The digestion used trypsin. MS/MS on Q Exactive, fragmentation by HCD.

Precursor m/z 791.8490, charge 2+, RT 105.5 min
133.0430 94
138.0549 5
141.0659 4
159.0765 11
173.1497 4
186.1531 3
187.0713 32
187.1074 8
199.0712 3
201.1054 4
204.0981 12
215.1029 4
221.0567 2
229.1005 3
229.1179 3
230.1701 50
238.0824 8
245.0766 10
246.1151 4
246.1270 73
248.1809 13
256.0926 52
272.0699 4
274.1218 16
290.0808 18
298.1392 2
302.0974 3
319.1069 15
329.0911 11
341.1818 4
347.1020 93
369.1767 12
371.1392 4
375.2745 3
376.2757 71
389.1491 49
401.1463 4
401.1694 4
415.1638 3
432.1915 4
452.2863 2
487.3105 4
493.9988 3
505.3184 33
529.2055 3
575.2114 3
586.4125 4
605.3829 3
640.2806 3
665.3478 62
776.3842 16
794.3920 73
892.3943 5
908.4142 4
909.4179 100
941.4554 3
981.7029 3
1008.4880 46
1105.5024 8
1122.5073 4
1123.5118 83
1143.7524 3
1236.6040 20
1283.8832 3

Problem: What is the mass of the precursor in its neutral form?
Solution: Applying (m/z − 1.00728) × 2 yields 1581.683 Da.

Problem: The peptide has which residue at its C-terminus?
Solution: Lysine, i.e. K.

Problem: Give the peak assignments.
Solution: 133.0430 [Imm-C(cam)], 159.0765 [a2], 187.0713 [b2], 187.1074 [DV-CO internal], 215.1029 [DV internal], 229.1179 [ID internal], 230.1701 [tag ion], 245.0766 [DE internal], 246.1270 [C[Carbamidomethyl]I-CO internal], 272.0699 [EC[Carbamidomethyl]-H2O internal], 274.1218 [C[Carbamidomethyl]I internal], 290.0808 [EC[Carbamidomethyl] internal], 319.1069 [a3], 329.0911 [b3-H2O], 347.1020 [b3], 376.2757 [y1], 389.1491 [C[Carbamidomethyl]ID internal], 487.3105 [y2-H2O], 505.3184 [y2], 575.2114 [b5], 665.3478 [y3], 776.3842 [y4-H2O], 794.3920 [y4], 892.3943 [y5-NH3], 909.4179 [y5], 1008.4880 [y6], 1105.5024 [y7-H2O], 1123.5118 [y7], 1236.6040 [y8]

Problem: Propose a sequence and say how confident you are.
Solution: {"GEC[Carbamidomethyl]IDVDEC[Carbamidomethyl]EK[TMT6plex]": 0.99}

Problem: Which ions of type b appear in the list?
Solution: b2, b3 and b5.